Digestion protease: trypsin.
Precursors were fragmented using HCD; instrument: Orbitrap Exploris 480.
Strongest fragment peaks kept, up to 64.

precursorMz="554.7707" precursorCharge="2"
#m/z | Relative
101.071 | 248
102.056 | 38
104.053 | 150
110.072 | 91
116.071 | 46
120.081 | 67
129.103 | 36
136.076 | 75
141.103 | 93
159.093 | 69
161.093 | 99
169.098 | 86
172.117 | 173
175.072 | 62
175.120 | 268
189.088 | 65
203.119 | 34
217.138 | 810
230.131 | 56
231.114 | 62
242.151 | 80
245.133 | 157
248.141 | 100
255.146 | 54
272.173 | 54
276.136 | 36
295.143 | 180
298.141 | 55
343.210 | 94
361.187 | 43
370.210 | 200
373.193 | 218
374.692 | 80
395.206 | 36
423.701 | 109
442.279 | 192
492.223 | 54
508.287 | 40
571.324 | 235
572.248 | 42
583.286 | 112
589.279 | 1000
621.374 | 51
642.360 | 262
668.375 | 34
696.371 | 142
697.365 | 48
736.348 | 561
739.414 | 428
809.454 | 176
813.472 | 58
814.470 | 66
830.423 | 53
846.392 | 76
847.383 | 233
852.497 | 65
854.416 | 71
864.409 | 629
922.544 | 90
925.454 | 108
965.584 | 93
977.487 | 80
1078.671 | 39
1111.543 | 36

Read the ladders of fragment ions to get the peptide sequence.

Since the precursor at m/z 554.7707 has charge 2+, its neutral mass is 1107.527 Da.

y ladder as read from the C-terminus, with water plus a proton (19.018) as the base:
y1 175.120: +156.102 = R
y(n) 361.187: +186.067 = maybe W, or A + D, or E + G; order not shown
y(n) 492.223: +131.036 = M
y(n) 589.279: +97.056 = P
y(n) 736.348: +147.069 = F
y(n) 864.409: +128.061 = Q
y(n) 977.487: +113.078 = L/I
Subtracting the last y ion from MH+: 131.05 = M

Beginning at a proton (1.007), read the b ions from the N-terminus:
b2 245.133: +244.126 = maybe F + P, or L/I + M; order not shown
b3 373.193: +128.060 = Q

Together the steps give MLQFPM(186.067 Da)R, with each open stretch written as its mass. Read L as L or I.

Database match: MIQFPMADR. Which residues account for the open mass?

186.067: AD, 186.064 by calculation
Whole peptide: calculated 1107.521 Da, measured 1107.527.

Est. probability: 0.99
Marked peaks: 175.120 y1; 361.187 y3; 492.223 y4; 589.279 y5; 295.143 y5^2; 736.348 y6; 864.409 y7; 977.487 y8; 245.133 b2; 373.193 b3; 572.248 y5-NH3; 846.392 y7-H2O; 847.383 y7-NH3; 423.701 y7-H2O^2; 217.138 a2; 242.151 internal-IQ; 248.141 internal-QF-CO; 276.136 internal-QF; 101.071 Imm-Q; 104.053 Imm-M; 120.081 Imm-F
Probably mixed in: TSSGIHILLPAEVAPR (3+), giving 189.088 b2; 272.173 y2; 343.210 y3; 442.279 y4; 571.324 y5; 583.286 b6; 642.360 y6; 696.371 b7; 739.414 y7; 809.454 b8; 852.497 y8; 922.544 b9; 965.584 y9; 1078.671 y10